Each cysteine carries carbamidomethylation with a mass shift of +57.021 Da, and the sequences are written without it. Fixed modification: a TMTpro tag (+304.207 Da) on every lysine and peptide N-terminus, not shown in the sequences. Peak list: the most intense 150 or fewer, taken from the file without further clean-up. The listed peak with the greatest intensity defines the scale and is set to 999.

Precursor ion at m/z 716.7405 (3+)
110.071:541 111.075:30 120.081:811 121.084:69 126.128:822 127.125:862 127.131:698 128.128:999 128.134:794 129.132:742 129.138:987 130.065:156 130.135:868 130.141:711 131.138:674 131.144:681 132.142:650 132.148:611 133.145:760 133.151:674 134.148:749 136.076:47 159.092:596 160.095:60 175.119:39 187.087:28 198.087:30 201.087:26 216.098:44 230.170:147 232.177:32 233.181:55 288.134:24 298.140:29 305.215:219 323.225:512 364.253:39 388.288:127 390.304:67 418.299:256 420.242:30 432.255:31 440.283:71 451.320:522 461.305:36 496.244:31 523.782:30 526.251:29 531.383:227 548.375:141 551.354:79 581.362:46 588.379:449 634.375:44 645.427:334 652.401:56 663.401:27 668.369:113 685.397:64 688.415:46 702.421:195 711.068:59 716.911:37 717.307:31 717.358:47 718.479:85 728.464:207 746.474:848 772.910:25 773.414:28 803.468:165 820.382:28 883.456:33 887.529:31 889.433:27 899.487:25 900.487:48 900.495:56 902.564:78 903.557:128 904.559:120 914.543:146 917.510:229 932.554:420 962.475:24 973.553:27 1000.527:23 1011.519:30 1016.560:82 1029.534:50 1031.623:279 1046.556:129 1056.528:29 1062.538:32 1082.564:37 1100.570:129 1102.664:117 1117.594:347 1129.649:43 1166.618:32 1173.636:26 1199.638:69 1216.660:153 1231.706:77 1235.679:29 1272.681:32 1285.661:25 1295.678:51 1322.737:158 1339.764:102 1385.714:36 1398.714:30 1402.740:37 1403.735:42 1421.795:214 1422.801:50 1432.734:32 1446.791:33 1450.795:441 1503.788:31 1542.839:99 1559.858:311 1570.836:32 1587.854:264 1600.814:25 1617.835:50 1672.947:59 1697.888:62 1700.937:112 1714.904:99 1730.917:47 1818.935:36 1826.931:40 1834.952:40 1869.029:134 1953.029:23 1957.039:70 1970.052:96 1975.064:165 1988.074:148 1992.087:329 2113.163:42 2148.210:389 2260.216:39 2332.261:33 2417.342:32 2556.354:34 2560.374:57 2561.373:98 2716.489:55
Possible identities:
  LINTWVAENTNHK (prob. 0.99)
Modifications: only the fixed ones
Monoisotopic mass: 2147.1984 Da
Precursor error: +0.6 ppm
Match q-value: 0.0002
Source protein: Plasma protease C1 inhibitor (Serping1, Q6P734)
Residues: 266-278
Marked peaks:
imm(H): 110.07
imm(H)+i: 111.08
tag reporter: 126.13
tag reporter: 127.13
tag reporter: 127.13
tag reporter: 128.13
tag reporter: 128.13
tag reporter: 129.13
tag reporter: 129.14
tag reporter: 130.14
tag reporter: 130.14
tag reporter: 131.14
tag reporter: 131.14
tag reporter: 132.14
tag reporter: 132.15
tag reporter: 133.15
tag reporter: 133.15
tag reporter: 134.15
imm(W): 159.09
imm(W)+i: 160.10
internal NT-18: 198.09
internal AE: 201.09
internal NT: 216.10
internal TW: 288.13
whole tag: 305.22
a1: 390.30
b1: 418.30
y1: 451.32
y6^2: 523.78
b2: 531.38
y2: 588.38
b3: 645.43
y3-17: 685.40
y3: 702.42
precursor-17^3: 711.07
a4: 718.48
b4-18: 728.46
b4: 746.47
y4: 803.47
y5-17: 900.49
a5: 904.56
b5-18: 914.54
y5: 917.51
b5: 932.55
y6-17: 1029.53
b6: 1031.62
y6: 1046.56
y7-17: 1100.57
b7: 1102.66
y7: 1117.59
y8-17: 1199.64
y8: 1216.66
b8: 1231.71
y9-17: 1385.71
y9: 1402.74
y9+i: 1403.74
b10: 1446.79
y10: 1503.79
b11-18: 1542.84
y11-17: 1600.81
y11: 1617.84
b12: 1697.89
y12: 1730.92
precursor: 2148.21

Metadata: Source species: Rattus norvegicus. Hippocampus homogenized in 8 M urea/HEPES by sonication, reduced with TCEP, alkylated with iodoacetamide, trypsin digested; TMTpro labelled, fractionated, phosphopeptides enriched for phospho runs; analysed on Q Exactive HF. Sample details: material: hippocampus; time: young adult (8 weeks old at start); tmt mix: ethanol gavage and water gavage rats; fraction: 14. Proteins were digested with trypsin. For these measurements the instrument was Q Exactive HF.